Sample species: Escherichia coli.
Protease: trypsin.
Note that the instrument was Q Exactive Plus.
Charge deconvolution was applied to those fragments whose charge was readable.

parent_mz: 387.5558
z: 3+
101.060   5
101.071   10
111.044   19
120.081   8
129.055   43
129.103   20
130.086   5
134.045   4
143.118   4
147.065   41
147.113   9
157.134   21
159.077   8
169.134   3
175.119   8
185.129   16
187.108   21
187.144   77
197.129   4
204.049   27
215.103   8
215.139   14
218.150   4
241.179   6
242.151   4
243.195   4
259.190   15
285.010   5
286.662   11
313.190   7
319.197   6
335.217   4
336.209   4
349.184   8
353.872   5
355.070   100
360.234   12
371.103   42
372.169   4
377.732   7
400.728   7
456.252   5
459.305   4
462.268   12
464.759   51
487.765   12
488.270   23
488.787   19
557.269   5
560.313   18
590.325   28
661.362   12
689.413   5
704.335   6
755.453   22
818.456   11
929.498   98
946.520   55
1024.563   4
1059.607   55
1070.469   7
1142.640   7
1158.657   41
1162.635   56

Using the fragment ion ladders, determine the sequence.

The precursor ion (m/z 387.5558, charge 3+) has a neutral mass of 1159.646 Da.

For the y series, read from the C-terminus and start from water plus a proton (19.018):
y1 147.113: +128.095 = K
y2 218.150: +71.037 = A
y3 319.197: +101.047 = T
y ion 689.413: +370.216 = a gap, left open
y ion 818.456: +129.043 = E
y ion 946.520: +128.064 = Q
y ion 1059.607: +113.087 = L/I
Last y -> MH+ (whole peptide): 101.05 = T

Combined: TLQE[gap 370.216]TAK. These steps give only the mass of each gap. Any L could be I.

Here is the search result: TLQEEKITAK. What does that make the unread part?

Gap 370.216 -> EKI (370.222)
The peptide's calculated mass is 1159.645 Da.

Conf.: very strong
Identified fragments:
y8-NH3+ 929.498
a2+ 187.144
y9+ 1059.607
y8+ 946.520
y8-H2O++ 464.759
y1-H2O+ 129.103
b2+ 215.139
y7+ 818.456
immonium Q 101.071
y1+ 147.113
y7-H2O++ 400.728
y3+ 319.197
y6+ 689.413
y1-NH3+ 130.086
y9+++ 353.872
b2-H2O+ 197.129
y2+ 218.150
y6-H2O++ 336.209